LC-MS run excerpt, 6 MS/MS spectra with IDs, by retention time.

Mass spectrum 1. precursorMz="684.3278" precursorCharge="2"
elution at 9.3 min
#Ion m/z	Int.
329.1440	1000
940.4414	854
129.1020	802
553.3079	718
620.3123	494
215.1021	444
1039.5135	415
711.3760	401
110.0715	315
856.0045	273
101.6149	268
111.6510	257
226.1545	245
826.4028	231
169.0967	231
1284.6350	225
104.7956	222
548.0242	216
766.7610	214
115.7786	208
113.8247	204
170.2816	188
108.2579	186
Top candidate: VDNVNDSAPAHTK
Certainty: 90%
Formula: C56H90N18O22
Explained intensity: 63%
Source protein: mRNA (guanine-N(7))-methyltransferase (LOC116289651, A0A6P8HIP5)
Observed mass: 1366.641 Da
Order taken from the database: V1-D2, S7-A8, P9-K13
Fragment ions: 553.31 = y5, 711.38 = y7, 826.40 = y8, 940.44 = y9, 1039.51 = y10, 215.10 = b2, 329.14 = b3, 129.10 = y1-H2O, 169.10 = int AP, 110.07 = immonium H

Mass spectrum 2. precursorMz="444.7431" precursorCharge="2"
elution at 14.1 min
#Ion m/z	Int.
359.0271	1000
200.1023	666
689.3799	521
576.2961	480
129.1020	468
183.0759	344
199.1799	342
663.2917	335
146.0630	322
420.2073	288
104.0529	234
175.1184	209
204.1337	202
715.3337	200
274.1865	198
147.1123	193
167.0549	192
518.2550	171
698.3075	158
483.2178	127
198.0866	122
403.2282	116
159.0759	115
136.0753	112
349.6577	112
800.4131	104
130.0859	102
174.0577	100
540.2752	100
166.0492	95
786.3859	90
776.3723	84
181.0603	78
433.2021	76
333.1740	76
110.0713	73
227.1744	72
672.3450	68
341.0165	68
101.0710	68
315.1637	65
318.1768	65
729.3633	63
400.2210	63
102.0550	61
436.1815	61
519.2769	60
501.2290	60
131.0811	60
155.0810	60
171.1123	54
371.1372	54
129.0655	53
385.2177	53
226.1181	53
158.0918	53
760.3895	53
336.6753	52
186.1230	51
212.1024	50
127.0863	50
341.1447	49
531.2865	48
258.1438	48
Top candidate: AQIGVSEGK
Certainty: 99%
Formula: C37H65N11O14
Explained intensity: 39%
Source protein: Pyruvate carboxylase (LOC116302224, A0A6P8IKJ8)
Observed mass: 887.472 Da
Order taken from the database: A1-Q2
Fragment ions: 147.11 = y1, 204.13 = y2, 333.17 = y3, 420.21 = y4, 519.28 = y5, 576.30 = y6, 689.38 = y7, 200.10 = b2, 129.10 = y1-H2O, 130.09 = y1-NH3, 186.12 = y2-H2O, 315.16 = y3-H2O, 800.41 = y8-NH3, 400.22 = y8-H2O++, 183.08 = b2-NH3, 101.07 = immonium Q, 102.06 = immonium E

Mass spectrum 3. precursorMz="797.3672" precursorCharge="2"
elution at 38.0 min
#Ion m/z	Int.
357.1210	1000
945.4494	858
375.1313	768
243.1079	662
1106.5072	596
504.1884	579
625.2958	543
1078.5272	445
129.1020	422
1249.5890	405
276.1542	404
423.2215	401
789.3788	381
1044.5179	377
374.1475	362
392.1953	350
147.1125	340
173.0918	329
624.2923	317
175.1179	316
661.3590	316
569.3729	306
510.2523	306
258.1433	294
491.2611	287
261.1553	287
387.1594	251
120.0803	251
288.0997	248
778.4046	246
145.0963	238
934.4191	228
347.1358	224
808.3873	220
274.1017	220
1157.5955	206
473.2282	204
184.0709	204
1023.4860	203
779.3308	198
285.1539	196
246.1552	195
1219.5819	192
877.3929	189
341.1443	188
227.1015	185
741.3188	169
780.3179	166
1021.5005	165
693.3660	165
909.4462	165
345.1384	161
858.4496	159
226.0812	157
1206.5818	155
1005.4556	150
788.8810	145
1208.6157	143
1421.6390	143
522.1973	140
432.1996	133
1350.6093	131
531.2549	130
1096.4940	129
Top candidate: ATGDPENMSTVVMNK
Certainty: 99%
Formula: C64H108N18O25S2
Explained intensity: 22%
Source protein: Trafficking protein particle complex subunit 12-like (LOC116291990, A0A6P8HJM8)
Observed mass: 1592.720 Da
Order taken from the database: A1-T2, G3-D4, P5-E6, S9-V11
Fragment ions: 147.11 = y1, 261.16 = y2, 392.20 = y3, 491.26 = y4, 778.40 = y7, 909.45 = y8, 1023.49 = y9, 1249.59 = y11, 625.30 = y11++, 1421.64 = y13, 173.09 = b2, 345.14 = b4, 129.10 = y1-H2O, 145.10 = a2

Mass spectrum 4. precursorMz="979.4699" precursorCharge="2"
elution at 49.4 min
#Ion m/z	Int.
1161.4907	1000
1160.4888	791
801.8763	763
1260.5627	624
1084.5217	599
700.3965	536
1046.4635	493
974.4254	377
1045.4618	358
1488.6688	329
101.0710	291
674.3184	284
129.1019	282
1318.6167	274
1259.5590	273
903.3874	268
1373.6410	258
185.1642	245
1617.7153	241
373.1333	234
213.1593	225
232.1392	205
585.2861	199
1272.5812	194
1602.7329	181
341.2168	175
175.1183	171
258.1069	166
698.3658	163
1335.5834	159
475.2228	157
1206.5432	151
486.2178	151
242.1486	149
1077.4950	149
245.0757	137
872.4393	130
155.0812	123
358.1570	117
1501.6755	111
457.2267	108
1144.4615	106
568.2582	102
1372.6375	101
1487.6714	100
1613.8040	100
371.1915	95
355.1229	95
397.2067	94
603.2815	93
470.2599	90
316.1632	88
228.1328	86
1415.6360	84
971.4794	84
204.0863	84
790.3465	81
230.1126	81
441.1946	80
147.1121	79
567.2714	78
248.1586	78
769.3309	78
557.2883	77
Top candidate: INASATQGMPDGDPESLVR
Certainty: 85%
Formula: C80H132N24O31S
Explained intensity: 15%
Source protein: Tyrosine-protein kinase (LOC116304389, A0A6P8IUX3)
Observed mass: 1956.925 Da
Order taken from the database: I1-N2, A3-A5, T6-Q7, G8-M9, P10-D11, G12-D13, P14-V18
Fragment ions: 175.12 = y1, 700.40 = y6, 872.44 = y8, 1084.52 = y10, 1272.58 = y12, 1501.68 = y14, 228.13 = b2, 101.07 = immonium Q

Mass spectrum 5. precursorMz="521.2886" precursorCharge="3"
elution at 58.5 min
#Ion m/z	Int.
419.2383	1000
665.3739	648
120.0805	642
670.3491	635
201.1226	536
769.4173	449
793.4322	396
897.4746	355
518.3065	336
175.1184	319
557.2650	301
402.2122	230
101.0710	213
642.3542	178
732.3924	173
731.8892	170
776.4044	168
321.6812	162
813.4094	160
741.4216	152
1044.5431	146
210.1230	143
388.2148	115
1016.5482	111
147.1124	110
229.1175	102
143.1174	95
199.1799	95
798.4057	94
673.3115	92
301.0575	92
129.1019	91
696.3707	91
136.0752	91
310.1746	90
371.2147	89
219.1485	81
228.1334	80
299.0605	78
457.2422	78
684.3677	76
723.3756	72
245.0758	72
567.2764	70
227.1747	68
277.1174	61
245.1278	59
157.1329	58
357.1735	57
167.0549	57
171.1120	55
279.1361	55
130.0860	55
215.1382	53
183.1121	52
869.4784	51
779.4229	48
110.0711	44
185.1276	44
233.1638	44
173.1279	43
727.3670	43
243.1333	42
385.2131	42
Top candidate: VADRDIVQFVPFR
Certainty: 99%
Formula: C72H112N20O19
Explained intensity: 76%
Source protein: Copine-3 (LOC116306838, A0A6P8J042)
Observed mass: 1560.844 Da
Order taken from the database: D3-D5, P11-F12
Fragment ions: 175.12 = y1, 419.24 = y3, 210.12 = y3++, 518.31 = y4, 665.37 = y5, 793.43 = y6, 696.37 = y11++, 731.89 = y12++, 171.11 = b2, 557.27 = b5, 279.14 = b5++, 670.35 = b6, 769.42 = b7, 385.21 = b7++, 897.47 = b8, 1044.54 = b9, 402.21 = y3-NH3, 776.40 = y6-NH3, 723.38 = y12-NH3++, 143.12 = a2, 642.35 = a6, 741.42 = a7, 869.48 = a8, 1016.55 = a9, 201.12 = int DI-CO, 228.13 = int VQ, 229.12 = int DI, 245.13 = int PF, 101.07 = immonium Q, 120.08 = immonium F, 732.39 = y12++ isotope

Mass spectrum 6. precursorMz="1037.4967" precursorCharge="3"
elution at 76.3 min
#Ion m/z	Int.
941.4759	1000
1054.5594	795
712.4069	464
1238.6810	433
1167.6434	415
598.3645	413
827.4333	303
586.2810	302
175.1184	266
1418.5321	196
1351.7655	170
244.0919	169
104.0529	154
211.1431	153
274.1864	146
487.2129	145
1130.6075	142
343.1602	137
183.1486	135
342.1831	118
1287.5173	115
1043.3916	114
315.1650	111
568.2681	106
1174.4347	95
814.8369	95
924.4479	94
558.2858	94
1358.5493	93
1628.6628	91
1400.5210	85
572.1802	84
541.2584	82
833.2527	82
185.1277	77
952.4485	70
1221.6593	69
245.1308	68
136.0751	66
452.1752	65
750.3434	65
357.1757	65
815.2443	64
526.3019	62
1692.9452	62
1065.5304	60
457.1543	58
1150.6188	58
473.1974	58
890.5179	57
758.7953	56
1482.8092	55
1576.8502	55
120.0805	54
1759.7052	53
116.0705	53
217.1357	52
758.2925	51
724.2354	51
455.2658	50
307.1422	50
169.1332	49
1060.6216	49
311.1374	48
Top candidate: GADVNLP[Oxidation]DEDDC[Carbamidomethyl]TPLMIAILNDNPNLVR
Certainty: 98%
Formula: C130H212N36O48S2
Explained intensity: 71%
Source protein: Myotrophin-like (LOC116307124, A0A6P8J7R4)
Observed mass: 3109.468 Da
Order taken from the database: G1-D3, N5-T13, P14-L15, P24-L26
Fragment ions: 175.12 = y1, 274.19 = y2, 598.36 = y5, 712.41 = y6, 827.43 = y7, 941.48 = y8, 1054.56 = y9, 1167.64 = y10, 1238.68 = y11, 1351.77 = y12, 1482.81 = y13, 1692.95 = y15, 244.09 = b3, 343.16 = b4, 1418.53 = b13, 1628.66 = b15, 1759.71 = b16, 924.45 = y8-NH3, 1150.62 = y10-NH3, 1221.66 = y11-NH3, 1400.52 = b13-H2O, 315.17 = a4, 183.15 = int PL-CO, 185.13 = int IA, 211.14 = int PL, 217.14 = int LM-CO, 245.13 = int LM, 342.18 = int PLM, 455.27 = int PLMI, 526.30 = int PLMIA, 104.05 = immonium M

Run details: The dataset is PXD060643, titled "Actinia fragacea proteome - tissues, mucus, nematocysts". The sample is from Actinia fragacea. Recorded for this sample: material: nematocysts; extract: SDT buffer protein extract, trypsin digest. The digestion used trypsin. Note that the instrument was Q Exactive HF.